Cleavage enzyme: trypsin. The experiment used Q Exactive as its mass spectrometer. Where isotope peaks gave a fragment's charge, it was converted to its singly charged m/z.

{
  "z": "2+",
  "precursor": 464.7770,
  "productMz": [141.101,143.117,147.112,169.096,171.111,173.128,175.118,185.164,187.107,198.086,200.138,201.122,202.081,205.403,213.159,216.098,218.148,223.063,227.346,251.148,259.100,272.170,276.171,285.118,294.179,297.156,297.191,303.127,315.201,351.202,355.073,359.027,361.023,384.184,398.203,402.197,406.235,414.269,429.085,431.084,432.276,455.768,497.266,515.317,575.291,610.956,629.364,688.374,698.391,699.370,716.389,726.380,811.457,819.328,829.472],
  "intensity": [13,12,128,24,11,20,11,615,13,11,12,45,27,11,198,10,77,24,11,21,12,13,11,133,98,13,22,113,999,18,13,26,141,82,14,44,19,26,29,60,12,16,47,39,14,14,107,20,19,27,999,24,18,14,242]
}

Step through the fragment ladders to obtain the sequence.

Precursor (2+) at m/z 464.7770: neutral mass 927.539 Da.

Reading from the C-terminal end, the y series starts at water plus a proton (19.018):
y1 147.112: +128.094 = K
y2 218.148: +71.036 = A
y3 315.201: +97.053 = P
y4 414.269: +99.068 = V
y5 515.317: +101.048 = T
y6 629.364: +114.047 = N
y7 716.389: +87.025 = S
y8 829.472: +113.083 = L/I
Whole peptide (MH+) minus the last y ion: 99.07 = V

Matched to VLSNTVPAK, 927.539 Da calc. The ladders do not distinguish L from I.

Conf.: confident
Peaks accounted for:
- int PA-CO, 141.101
- y1, 147.112
- int PA, 169.096
- a2, 185.164
- int NT-H2O, 198.086
- y2-H2O, 200.138
- y2-NH3, 201.122
- int SN, 202.081
- b2, 213.159
- int NT, 216.098
- y2, 218.148
- int SNT-H2O, 285.118
- y3-H2O, 297.191
- int SNT, 303.127
- y3, 315.201
- int SNTV, 402.197
- y8-H2O^2, 406.235
- y4, 414.269
- precursor-H2O^2, 455.768
- b5-H2O, 497.266
- y5, 515.317
- y6, 629.364
- y7, 716.389
- y8-H2O, 811.457
- y8, 829.472